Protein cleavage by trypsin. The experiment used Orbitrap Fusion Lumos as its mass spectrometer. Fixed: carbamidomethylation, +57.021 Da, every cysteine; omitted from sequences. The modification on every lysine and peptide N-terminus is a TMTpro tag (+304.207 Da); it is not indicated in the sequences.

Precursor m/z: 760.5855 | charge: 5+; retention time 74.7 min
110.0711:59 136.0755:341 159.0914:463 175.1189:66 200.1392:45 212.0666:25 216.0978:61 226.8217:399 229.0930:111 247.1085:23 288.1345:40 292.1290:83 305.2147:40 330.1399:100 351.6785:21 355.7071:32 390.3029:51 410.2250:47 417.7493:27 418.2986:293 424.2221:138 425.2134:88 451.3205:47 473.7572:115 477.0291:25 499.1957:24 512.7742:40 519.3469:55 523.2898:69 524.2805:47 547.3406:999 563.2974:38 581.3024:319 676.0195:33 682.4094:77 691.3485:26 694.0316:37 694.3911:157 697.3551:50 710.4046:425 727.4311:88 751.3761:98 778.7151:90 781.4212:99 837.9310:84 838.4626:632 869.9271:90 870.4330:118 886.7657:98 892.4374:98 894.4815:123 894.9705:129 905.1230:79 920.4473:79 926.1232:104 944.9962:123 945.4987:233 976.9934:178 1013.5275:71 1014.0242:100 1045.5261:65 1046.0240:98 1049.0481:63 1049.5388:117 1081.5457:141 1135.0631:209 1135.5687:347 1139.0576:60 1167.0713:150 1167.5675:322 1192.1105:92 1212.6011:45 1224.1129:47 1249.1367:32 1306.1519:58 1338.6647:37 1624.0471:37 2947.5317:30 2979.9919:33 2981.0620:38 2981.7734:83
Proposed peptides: {"LEYQWTNNIGDAHTIGTRPDNGM(ox)LSLGVSYR": "99%"}
Modifications: oxidation on M23 | Chemical formula: C159[13C]7H257N45[15N]2O53S | Calculated monoisotopic mass: 3797.8756 Da | Mass error: +4.1 ppm | Intensity explained: 71% | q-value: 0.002 | Observed mass: 3797.891 Da | Order not fixed by the main ion series: W5-I9, G10-A12, T14-I15, G16-D20, N21-L24, S29-Y30
Fragment ions: 110.0711: imm(H), 136.0755: imm(Y), 159.0914: imm(W), 175.1189: y1, 216.0978: internal-TN, 229.0930: internal-NN, 288.1345: internal-WT, 292.1290: internal-YQ, 305.2147: cleaved tag, 330.1399: internal-TNN, 390.3029: a1, 418.2986: b1, 425.2134: y3, 519.3469: a2, 524.2805: y4, 547.3406: b2, 563.2974: y5-H2O, 581.3024: y5, 682.4094: a3, 694.3911: y6, 697.3551: y19+++, 710.4046: b3, 781.4212: y7, 837.9310: y16-CH4SO++, 838.4626: b4, 869.9271: y16++, 870.4330: y16++ 13C, 944.9962: y18-CH4SO++, 945.4987: y18-CH4SO++ 13C, 976.9934: y18++, 1013.5275: y19-CH4SO++, 1014.0242: y19-CH4SO++ 13C, 1045.5261: y19++, 1046.0240: y19++ 13C, 1081.5457: y10-NH3, 1135.0631: y22-CH4SO++, 1135.5687: y22-CH4SO++ 13C, 1167.0713: y22++, 1167.5675: y22++ 13C, 1212.6011: y11